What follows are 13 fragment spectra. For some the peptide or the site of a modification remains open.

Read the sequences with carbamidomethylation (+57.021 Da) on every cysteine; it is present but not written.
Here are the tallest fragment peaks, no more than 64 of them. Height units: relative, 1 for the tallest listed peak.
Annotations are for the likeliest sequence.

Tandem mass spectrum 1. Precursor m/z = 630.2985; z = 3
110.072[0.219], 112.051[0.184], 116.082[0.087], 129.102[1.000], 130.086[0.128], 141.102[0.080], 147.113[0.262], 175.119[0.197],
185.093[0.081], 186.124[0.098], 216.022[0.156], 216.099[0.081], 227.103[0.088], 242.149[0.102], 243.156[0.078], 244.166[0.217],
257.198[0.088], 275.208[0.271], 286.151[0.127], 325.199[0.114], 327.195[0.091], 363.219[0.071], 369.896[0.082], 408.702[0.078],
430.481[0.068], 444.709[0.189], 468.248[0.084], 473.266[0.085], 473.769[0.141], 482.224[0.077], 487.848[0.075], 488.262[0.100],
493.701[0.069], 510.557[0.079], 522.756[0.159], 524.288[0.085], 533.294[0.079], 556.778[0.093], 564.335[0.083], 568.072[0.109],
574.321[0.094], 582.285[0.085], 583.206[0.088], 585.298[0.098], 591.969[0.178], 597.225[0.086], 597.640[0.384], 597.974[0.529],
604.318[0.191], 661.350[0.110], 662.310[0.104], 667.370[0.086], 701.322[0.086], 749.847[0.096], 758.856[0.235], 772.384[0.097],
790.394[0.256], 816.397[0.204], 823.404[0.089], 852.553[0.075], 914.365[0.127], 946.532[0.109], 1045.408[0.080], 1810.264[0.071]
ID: not identified

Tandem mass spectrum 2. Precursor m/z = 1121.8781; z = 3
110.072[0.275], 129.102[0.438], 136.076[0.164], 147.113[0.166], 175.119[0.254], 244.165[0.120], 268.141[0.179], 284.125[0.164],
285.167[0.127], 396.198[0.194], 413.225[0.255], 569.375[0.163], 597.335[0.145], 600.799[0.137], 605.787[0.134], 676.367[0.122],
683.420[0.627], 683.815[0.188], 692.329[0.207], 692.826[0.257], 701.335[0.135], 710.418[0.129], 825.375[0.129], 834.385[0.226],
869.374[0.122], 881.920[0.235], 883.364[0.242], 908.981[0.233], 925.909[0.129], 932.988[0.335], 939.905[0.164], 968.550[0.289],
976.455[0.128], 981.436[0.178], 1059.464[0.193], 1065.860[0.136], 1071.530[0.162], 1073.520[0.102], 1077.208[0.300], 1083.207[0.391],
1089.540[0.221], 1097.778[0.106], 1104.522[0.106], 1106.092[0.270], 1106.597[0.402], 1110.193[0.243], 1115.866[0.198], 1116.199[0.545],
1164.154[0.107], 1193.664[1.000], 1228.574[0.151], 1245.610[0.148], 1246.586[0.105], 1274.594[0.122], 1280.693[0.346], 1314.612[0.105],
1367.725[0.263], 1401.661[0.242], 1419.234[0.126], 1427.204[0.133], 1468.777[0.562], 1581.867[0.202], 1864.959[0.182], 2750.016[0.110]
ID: unidentified

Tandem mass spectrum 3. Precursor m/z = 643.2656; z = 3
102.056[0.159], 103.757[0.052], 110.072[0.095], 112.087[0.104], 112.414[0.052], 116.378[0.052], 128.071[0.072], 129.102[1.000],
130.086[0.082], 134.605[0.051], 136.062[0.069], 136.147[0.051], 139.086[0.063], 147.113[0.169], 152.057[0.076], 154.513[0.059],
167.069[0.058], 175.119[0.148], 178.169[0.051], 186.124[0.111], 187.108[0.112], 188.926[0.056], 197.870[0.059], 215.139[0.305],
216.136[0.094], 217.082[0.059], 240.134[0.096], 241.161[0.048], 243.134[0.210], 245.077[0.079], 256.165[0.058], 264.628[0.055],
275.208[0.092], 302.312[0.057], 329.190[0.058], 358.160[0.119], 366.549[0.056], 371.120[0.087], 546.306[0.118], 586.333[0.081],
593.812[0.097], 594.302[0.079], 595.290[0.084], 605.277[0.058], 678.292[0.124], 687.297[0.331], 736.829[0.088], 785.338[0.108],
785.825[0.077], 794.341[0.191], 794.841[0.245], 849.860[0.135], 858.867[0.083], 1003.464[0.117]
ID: unassigned

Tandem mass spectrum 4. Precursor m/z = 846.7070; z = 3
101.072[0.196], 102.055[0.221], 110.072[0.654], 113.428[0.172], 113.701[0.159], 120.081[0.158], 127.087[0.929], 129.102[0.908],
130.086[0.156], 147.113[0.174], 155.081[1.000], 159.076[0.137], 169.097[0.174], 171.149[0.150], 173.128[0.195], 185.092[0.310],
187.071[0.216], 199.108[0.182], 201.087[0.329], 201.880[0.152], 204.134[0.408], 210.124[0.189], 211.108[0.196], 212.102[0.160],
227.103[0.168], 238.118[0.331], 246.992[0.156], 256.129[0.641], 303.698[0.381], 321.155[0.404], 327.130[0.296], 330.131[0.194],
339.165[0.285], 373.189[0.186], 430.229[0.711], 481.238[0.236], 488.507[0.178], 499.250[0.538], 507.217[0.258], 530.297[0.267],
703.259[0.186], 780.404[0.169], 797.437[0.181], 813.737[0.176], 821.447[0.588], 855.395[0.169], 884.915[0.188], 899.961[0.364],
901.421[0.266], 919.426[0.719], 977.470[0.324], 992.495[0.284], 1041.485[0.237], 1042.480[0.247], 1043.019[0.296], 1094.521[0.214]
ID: unassigned

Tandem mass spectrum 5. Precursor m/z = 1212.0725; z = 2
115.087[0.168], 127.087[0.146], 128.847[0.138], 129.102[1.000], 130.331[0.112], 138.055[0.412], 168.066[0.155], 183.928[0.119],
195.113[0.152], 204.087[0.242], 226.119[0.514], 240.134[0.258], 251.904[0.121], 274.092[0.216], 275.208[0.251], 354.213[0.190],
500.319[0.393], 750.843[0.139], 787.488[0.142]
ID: unassigned

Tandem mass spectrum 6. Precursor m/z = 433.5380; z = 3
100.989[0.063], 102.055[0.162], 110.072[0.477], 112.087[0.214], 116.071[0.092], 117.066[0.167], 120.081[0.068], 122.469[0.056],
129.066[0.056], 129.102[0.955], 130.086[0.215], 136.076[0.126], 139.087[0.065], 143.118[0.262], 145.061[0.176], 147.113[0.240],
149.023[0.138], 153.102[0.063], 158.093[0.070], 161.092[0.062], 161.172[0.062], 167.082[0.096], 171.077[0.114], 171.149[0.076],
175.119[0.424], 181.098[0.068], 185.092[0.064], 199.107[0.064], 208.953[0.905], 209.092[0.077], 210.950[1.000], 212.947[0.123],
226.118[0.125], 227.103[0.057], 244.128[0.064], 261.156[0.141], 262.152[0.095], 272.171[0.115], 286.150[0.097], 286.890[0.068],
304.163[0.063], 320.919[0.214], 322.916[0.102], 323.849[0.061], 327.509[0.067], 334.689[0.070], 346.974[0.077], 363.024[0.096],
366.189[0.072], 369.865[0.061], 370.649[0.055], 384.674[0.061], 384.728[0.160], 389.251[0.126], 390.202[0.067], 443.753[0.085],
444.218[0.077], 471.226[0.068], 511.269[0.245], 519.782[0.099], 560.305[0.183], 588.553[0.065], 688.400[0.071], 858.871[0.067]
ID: unknown

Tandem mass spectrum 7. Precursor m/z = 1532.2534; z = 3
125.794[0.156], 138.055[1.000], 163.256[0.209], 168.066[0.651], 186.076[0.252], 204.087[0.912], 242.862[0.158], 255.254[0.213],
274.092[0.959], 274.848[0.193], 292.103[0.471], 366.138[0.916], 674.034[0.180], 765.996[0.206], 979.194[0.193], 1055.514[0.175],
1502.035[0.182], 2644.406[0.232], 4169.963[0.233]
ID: none found

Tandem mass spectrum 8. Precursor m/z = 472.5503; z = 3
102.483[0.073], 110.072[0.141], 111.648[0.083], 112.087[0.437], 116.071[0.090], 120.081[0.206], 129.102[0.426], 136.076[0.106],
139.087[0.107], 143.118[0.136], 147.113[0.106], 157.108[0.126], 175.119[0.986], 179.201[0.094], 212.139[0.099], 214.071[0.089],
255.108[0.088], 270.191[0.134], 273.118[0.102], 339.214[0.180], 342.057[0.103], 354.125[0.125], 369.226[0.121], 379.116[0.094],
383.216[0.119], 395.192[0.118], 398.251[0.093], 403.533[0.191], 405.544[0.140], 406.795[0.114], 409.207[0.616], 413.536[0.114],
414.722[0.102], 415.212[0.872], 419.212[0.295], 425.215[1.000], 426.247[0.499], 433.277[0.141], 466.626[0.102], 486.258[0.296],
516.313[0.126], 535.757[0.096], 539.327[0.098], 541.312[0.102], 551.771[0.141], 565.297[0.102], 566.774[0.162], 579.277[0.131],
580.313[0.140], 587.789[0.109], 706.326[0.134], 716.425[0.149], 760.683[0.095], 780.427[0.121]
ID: no peptide assigned

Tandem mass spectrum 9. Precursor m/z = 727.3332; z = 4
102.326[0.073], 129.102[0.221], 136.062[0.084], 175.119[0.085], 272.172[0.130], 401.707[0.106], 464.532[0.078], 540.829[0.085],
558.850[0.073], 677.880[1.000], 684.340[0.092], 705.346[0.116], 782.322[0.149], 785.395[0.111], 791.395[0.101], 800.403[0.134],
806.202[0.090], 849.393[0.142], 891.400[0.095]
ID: none found

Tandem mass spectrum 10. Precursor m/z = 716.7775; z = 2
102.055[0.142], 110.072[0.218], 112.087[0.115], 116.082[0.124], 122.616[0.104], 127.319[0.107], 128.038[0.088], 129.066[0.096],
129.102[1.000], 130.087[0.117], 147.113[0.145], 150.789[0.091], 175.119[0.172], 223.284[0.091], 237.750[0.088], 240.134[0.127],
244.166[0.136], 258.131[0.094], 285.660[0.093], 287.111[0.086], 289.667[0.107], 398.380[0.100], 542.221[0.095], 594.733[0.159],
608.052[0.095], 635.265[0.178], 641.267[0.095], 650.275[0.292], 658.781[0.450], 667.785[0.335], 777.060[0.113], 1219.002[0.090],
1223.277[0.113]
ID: no reliable match

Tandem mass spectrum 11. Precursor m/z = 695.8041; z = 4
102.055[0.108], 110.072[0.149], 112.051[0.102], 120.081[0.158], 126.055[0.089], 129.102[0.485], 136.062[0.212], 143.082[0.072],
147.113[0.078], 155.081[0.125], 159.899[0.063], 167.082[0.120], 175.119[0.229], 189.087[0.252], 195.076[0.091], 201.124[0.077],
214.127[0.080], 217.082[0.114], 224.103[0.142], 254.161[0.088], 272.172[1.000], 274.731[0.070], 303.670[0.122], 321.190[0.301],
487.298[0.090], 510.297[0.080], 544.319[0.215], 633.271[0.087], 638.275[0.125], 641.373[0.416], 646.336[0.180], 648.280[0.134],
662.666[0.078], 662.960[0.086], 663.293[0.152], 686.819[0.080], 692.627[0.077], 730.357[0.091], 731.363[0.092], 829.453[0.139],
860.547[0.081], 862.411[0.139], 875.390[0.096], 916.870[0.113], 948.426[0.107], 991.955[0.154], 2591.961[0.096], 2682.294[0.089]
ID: no peptide assigned

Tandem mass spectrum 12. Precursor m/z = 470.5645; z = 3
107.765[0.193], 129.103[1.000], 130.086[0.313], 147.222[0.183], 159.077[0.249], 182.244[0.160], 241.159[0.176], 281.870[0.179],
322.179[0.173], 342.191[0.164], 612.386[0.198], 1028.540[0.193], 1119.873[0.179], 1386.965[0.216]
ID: no confident match

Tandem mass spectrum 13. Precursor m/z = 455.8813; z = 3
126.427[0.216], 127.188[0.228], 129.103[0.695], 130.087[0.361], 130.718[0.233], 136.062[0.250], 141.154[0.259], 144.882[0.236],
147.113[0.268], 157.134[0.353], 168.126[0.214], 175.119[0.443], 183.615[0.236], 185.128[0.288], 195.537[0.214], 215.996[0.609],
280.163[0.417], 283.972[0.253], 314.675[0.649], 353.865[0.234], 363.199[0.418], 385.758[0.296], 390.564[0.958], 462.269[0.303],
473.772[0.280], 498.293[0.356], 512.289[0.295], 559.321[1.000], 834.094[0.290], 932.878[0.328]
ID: none found

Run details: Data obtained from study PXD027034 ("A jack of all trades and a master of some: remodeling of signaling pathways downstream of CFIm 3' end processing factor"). The sample is from Homo sapiens. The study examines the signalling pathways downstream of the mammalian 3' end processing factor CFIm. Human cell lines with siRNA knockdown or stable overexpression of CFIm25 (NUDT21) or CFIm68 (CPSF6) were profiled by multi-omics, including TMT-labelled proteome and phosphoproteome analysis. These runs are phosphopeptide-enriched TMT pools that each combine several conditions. Acquisition instrument: Q Exactive HF.